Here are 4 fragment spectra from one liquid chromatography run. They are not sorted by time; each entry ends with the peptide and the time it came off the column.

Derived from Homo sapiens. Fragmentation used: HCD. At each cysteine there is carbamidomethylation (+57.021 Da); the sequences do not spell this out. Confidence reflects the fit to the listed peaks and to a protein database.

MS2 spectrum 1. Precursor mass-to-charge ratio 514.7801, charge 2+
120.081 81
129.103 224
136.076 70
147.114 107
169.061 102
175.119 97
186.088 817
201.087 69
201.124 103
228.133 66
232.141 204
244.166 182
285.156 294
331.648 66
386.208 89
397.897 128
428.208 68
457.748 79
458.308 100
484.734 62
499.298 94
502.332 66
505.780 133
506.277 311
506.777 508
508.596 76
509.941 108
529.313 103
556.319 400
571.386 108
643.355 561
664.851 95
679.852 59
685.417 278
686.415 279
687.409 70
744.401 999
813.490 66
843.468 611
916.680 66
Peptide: GQVTSGPAVGR (99%)
Assigned peaks:
175.119,y1
232.141,y2
499.298,y5
556.319,y6
643.355,y7
744.401,y8
843.468,y9
186.088,b2
285.156,b3
386.208,b4
169.061,b2-NH3
201.124,int VT
228.133,int QV
RT (min): 35.3

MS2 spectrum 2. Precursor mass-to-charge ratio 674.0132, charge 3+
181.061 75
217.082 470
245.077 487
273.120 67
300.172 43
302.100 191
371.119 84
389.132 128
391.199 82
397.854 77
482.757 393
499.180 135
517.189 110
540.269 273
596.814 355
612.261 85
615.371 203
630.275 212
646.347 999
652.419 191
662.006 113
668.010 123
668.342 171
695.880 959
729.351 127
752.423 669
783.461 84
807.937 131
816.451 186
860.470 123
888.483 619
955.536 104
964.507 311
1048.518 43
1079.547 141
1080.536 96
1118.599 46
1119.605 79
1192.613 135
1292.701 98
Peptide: DEGSQLVVLDPDHPLMVR (99%)
Assigned peaks:
615.371,y5
752.423,y6
964.507,y8
482.757,y8(2+)
1079.547,y9
540.269,y9(2+)
1192.613,y10
596.814,y10(2+)
646.347,y11(2+)
695.880,y12(2+)
816.451,y14(2+)
888.483,y16(2+)
245.077,b2
302.100,b3
389.132,b4
517.189,b5
630.275,b6
729.351,b7
807.937,y14-NH3(2+)
371.119,b4-H2O
499.180,b5-H2O
612.261,b6-H2O
217.082,a2
668.010,precursor-H2O(3+)
668.342,precursor-NH3(3+)
273.120,int GSQ
RT (min): 49.9

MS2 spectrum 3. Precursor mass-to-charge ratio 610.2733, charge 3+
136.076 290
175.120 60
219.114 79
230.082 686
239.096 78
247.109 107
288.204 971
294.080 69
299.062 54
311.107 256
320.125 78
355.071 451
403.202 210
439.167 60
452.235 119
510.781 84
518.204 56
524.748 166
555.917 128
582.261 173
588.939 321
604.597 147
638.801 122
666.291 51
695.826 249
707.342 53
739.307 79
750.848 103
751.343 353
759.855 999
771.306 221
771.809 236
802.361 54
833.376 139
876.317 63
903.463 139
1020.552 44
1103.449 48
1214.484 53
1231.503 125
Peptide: YM(ox)QNIDQDMRDDIR (99%)
Assigned peaks:
175.120,y1
288.204,y2
403.202,y6(2+)
524.748,y8(2+)
582.261,y9(2+)
638.801,y10(2+)
695.826,y11(2+)
759.855,y12(2+)
833.376,y13(2+)
555.917,y13(3+)
311.107,b2
439.167,b3
666.291,b5
771.306,b12(2+)
750.848,y12-H2O(2+)
751.343,y12-NH3(2+)
247.109,b2-CH4SO
588.939,precursor-CH4SO(3+)
604.597,precursor-NH3(3+)
518.204,int DMRD
136.076,imm Y
771.809,b12(2+) isotope
RT (min): 34.6

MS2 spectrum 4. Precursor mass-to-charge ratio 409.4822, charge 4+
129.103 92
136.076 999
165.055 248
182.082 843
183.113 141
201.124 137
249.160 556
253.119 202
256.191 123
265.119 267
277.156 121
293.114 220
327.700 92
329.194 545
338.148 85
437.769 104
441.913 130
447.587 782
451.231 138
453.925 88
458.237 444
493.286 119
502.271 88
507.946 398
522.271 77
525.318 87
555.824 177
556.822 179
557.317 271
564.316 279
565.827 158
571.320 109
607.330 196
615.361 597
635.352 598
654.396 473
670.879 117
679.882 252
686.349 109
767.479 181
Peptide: LYEVQQHLVHLQK (99%)
Assigned peaks:
525.318,y4
437.769,y7(2+)
565.827,y9(2+)
615.361,y10(2+)
679.882,y11(2+)
507.946,y12(3+)
277.156,b2
129.103,y1-H2O
493.286,y8-NH3(2+)
557.317,y9-NH3(2+)
670.879,y11-H2O(2+)
249.160,a2
136.076,imm Y
RT (min): 36.2